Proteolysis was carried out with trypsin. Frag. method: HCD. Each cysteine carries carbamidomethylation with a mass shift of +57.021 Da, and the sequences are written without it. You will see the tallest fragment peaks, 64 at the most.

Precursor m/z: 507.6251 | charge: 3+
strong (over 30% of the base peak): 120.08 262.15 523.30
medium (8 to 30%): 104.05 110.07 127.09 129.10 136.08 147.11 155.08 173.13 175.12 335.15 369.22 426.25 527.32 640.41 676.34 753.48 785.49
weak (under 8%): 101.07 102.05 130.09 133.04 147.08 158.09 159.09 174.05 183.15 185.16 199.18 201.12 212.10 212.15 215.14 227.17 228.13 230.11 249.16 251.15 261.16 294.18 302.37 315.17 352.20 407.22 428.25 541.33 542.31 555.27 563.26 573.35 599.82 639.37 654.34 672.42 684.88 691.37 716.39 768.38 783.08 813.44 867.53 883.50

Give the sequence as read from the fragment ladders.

Precursor m/z = 507.6251, charge = 3+, neutral mass = 1519.853 Da.

y series | from C-terminus | start H2O + H+ (19.018):
y1 175.12: +156.10 = R
y3 369.22: +194.10 = possibly G + H, or P + P
y4 426.25: +57.03 = G
y5 523.30: +97.05 = P
y6 654.34: +131.04 = M
y7 768.38: +114.04 = N
Taking the last y ion from MH+ leaves 752.48 = a gap, not read here

The b ladder begins at 1.007 (a proton) and is read from the N-terminus:
b? 315.17: +314.16 = possibly K + W
b? 428.25: +113.08 = L/I
b? 527.32: +99.07 = V
b? 640.41: +113.09 = L/I
b? 753.48: +113.07 = L/I
b? 867.53: +114.05 = N

These steps get as far as {314.16}LVLLNMPG{194.10}R, leaving the gaps open. L is written for L/I.

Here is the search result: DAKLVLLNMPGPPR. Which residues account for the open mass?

314.16 = DAK (calculated 314.159)
194.10 = PP (calculated 194.106)
Total: 1519.854 Da calculated, 1519.853 Da from the precursor.

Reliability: high, 99%
Assigned peaks: 104.05 imm. M | 127.09 int PG-CO | 155.08 int PG | 175.12 y1 | 199.18 int LL-CO | 227.17 int LL | 228.13 int LN | 262.15 y5^2+ | 315.17 b3 | 352.20 y3-NH3 | 369.22 y3 | 426.25 y4 | 428.25 b4 | 523.30 y5 | 527.32 b5 | 640.41 b6 | 654.34 y6 | 753.48 b7 | 768.38 y7 | 867.53 b8